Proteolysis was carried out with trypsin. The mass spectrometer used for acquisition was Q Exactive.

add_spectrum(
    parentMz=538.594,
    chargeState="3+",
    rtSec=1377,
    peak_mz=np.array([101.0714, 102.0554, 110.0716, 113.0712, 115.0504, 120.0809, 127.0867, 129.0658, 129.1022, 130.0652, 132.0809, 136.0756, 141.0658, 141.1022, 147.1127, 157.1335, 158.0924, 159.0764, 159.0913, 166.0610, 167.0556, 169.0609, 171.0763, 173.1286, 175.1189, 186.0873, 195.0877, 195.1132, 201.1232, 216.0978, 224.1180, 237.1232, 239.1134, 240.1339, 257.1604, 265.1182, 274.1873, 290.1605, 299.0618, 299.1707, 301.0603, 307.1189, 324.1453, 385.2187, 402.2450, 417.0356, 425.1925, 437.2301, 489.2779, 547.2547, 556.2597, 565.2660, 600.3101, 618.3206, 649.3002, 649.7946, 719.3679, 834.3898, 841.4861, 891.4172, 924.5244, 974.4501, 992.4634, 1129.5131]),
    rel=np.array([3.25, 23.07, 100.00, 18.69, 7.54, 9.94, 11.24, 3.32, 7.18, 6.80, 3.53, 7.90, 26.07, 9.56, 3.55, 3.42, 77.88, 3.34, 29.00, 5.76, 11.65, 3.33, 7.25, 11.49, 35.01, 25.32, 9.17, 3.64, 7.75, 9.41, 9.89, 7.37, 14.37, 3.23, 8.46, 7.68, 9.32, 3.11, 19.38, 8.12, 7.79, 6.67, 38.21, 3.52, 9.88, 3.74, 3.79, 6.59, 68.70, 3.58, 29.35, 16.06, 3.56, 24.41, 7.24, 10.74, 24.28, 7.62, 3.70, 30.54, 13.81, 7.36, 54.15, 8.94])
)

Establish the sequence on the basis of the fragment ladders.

The uncharged mass of the precursor at m/z 538.594 (3+) is 1612.760 Da.

y ladder (C-terminus first), start = water + proton (19.018):
y1 175.1189: +156.1011 = R
y2 274.1873: +99.0684 = V
y3 402.2450: +128.0577 = Q
y4 489.2779: +87.0329 = S
y5 618.3206: +129.0427 = E
y6 719.3679: +101.0473 = T
y7 834.3898: +115.0219 = D
y8 891.4172: +57.0274 = G
y9 992.4634: +101.0462 = T
y10 1129.5131: +137.0497 = H
Step from the last y ion to MH+: 484.25 = a stretch that the mass alone does not identify

From the N-terminus, the b series, with one proton (1.007) as its origin:
b2 186.0873: +185.0800 = possibly A + N, or G + Q (order not shown)
b3 299.1707: +113.0834 = L/I

Joining the ladders at b 299.1707 and y 1129.5131: 186.09 = W

What the steps support is <gap 185.0800>LWHTGDTESQVR; they leave the rest open. L is written for L/I.

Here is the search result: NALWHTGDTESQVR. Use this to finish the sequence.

Gap 185.0800 -> NA (185.080)
The peptide's calculated mass is 1612.759 Da.

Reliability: 99%
Assignments:
imm Q	101.07
imm E	102.06
imm H	110.07
internal-TG-H2O	141.07
a2	158.09
internal-TG	159.08
imm W	159.09
b2-NH3	169.06
y1	175.12
b2	186.09
internal-SQ	216.10
internal-HT	239.11
y2-NH3	257.16
y2	274.19
b3	299.17
internal-WH	324.15
y3-NH3	385.22
y3	402.25
internal-WHT	425.19
internal-LWH	437.23
y4	489.28
y10-H2O(2+)	556.26
y10(2+)	565.27
y5-H2O	600.31
y5	618.32
y11-H2O(2+)	649.30
y11-NH3(2+)	649.79
y6	719.37
y7	834.39
y8	891.42
y9-H2O	974.45
y9	992.46
y10	1129.51